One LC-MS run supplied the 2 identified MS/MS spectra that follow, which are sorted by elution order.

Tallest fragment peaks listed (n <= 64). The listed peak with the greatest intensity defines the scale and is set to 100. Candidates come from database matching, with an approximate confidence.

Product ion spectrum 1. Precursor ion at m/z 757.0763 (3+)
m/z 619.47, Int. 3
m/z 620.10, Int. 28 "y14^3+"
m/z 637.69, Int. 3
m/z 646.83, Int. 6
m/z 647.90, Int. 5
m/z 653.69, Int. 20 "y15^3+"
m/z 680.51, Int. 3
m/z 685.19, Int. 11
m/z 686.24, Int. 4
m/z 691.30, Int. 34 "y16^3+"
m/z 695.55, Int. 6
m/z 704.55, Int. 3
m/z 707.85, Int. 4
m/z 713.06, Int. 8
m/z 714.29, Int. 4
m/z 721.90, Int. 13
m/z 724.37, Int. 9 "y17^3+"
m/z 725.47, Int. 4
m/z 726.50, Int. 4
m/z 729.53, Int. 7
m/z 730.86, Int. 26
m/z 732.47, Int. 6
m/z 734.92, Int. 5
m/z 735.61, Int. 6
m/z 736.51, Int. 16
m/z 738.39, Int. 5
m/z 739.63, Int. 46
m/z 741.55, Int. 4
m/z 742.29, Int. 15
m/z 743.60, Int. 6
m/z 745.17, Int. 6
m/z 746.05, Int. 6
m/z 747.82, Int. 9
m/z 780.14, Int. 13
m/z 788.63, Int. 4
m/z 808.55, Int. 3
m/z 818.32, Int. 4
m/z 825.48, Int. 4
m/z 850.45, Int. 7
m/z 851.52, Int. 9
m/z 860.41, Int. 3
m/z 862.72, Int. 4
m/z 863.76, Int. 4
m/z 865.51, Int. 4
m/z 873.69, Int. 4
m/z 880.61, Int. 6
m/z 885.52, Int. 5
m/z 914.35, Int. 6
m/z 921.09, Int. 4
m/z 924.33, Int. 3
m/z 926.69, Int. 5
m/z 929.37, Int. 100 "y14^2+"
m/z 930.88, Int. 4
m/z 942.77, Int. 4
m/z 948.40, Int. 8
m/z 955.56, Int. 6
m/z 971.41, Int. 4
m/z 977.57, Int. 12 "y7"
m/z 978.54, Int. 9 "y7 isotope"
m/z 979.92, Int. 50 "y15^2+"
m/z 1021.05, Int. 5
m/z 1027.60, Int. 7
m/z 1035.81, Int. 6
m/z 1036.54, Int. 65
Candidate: VVITPEIKHFQPEVQWYR
Conf.: probable, 90%
Modified residues: none | Precursor neutral mass: 2268.207 Da

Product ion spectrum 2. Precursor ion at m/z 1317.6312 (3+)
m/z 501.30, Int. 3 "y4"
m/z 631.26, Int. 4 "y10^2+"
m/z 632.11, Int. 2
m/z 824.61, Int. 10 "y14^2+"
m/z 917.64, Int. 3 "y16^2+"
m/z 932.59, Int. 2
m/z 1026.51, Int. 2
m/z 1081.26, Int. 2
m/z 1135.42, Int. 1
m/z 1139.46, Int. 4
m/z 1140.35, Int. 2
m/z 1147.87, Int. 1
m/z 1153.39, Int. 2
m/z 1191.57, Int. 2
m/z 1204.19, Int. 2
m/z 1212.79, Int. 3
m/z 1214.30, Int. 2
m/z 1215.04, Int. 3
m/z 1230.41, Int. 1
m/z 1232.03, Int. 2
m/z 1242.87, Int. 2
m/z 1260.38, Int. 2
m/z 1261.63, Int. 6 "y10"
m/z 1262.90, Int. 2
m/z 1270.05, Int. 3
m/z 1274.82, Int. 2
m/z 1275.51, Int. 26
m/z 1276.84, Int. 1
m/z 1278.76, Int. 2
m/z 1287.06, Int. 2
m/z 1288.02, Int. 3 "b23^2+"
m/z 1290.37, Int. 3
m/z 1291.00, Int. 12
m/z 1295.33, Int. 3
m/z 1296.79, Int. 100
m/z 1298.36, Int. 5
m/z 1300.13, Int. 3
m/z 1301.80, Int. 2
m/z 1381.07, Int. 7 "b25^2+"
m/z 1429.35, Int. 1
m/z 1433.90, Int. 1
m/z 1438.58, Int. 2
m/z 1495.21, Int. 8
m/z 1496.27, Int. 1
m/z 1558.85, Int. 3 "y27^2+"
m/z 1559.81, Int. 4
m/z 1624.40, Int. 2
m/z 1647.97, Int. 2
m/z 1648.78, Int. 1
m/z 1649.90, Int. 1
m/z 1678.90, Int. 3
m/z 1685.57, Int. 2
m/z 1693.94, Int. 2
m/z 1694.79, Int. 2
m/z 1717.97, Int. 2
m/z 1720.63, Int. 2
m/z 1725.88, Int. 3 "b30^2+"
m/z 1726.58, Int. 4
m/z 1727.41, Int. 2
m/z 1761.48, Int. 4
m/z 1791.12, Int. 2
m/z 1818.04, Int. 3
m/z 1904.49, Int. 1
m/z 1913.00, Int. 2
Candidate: M(ox)VALM(ox)QEKNDLQLQVQSEADSLADAEERC(cam)DQLIK
Conf.: probable, 90%
Modified residues: oxidation on M1, oxidation on M5 and carbamidomethylation on C29 | Precursor neutral mass: 3949.872 Da

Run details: Origin (species): Mus musculus. Proteomic study of mouse soleus muscle under altered gravity (spaceflight, hypergravity and hindlimb unloading) to find gravity-responsive proteins linked to muscle and bone loss. Muscles from male C57BL/6J mice were analysed against matched controls, and soluble and insoluble protein fractions appear to have been measured separately. Sample details: strain: C57BL/6J; material: soleus muscle; treatment: hindlimb unloading. The peptides come from proteins digested with trypsin. Analysis was carried out on LTQ Orbitrap Elite. Fragments were measured at unit resolution, so match them within 0.5 m/z.